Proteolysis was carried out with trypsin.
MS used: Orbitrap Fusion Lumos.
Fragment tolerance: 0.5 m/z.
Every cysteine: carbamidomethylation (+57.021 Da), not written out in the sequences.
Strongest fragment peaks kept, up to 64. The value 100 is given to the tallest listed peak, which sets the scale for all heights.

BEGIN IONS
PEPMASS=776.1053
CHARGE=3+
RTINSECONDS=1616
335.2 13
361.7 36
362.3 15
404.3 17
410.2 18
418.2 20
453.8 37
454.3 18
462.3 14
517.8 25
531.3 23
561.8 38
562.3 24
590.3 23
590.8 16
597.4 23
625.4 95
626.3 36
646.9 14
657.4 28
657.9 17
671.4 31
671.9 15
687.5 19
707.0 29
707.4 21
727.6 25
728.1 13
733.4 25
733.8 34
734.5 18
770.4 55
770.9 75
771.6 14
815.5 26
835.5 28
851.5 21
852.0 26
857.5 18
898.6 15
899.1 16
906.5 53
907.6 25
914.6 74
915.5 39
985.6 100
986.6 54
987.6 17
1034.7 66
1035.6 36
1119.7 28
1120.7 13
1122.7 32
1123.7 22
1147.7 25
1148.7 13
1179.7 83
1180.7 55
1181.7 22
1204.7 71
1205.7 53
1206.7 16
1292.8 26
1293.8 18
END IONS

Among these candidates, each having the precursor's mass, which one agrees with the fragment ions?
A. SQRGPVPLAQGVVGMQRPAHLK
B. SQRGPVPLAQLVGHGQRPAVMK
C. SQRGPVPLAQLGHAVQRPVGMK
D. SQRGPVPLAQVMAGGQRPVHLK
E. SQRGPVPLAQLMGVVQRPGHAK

C - SQRGPVPLAQLGHAVQRPVGMK. Totals of matched b and y ions: 12 for A, 15 for B, 27 for C, 15 for D and 16 for E.

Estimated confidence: 99%
Annotated peaks: y3 = 335.2 | b7++ = 361.7 | b8++ = 418.2 | b9++ = 453.8 | b10++ = 517.8 | y5 = 531.3 | y10++ = 561.8 | y11++ = 590.3 | a6 = 597.4 | b6 = 625.4 | b6 13C = 626.3 | y12++ = 646.9 | b13++ = 671.4 | y6 = 687.5 | b14++ = 707.0 | precursor-H2O+++ = 770.4 | y7 = 815.5 | b8 = 835.5 | y16++ = 851.5 | b17++ = 898.6 | b9 = 906.5 | b9 13C = 907.6 | y8 = 914.6 | y8 13C = 915.5 | y9 = 985.6 | y9 13C = 986.6 | b10 = 1034.7 | b10 13C = 1035.6 | y10 = 1122.7 | y10 13C = 1123.7 | b11 = 1147.7 | b11 13C = 1148.7 | y11 = 1179.7 | y11 13C = 1180.7 | b12 = 1204.7 | b12 13C = 1205.7 | y12 = 1292.8 | y12 13C = 1293.8